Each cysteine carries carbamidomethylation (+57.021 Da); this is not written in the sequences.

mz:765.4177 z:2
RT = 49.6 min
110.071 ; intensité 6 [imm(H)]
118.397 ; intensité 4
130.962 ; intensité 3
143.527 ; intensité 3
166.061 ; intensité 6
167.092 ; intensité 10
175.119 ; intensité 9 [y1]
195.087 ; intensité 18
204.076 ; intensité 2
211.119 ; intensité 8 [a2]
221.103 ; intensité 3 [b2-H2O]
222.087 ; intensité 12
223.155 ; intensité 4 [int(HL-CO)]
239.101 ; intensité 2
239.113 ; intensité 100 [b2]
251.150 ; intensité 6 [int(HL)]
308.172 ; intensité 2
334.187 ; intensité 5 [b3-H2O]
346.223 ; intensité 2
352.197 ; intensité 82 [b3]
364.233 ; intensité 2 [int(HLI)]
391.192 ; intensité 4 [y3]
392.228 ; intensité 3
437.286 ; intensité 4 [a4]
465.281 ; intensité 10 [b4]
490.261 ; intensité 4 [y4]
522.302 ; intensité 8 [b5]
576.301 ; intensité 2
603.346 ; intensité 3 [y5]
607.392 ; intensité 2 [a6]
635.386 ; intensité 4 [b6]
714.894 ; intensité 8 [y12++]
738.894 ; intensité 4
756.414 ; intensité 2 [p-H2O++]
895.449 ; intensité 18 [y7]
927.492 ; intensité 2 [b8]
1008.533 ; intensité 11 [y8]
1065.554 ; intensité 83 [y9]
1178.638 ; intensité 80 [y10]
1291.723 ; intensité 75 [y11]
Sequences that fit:
  THLIGIEYIVSER: 0.99
Mods: none
Elemental formula: C69H112N18O21
Matched intensity: 88%
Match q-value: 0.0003

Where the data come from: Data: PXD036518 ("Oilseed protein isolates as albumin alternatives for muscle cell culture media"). Sample conditions: organism: Brassica napus; material: rapeseed protein isolate; extract: alkaline extraction, acid precipitation, soluble at pH 7.2, ultrafiltration 3 kDa. The protein sample was treated with trypsin for digestion. The peptide ions were fragmented by HCD; the mass spectrometer was Orbitrap Exploris 480.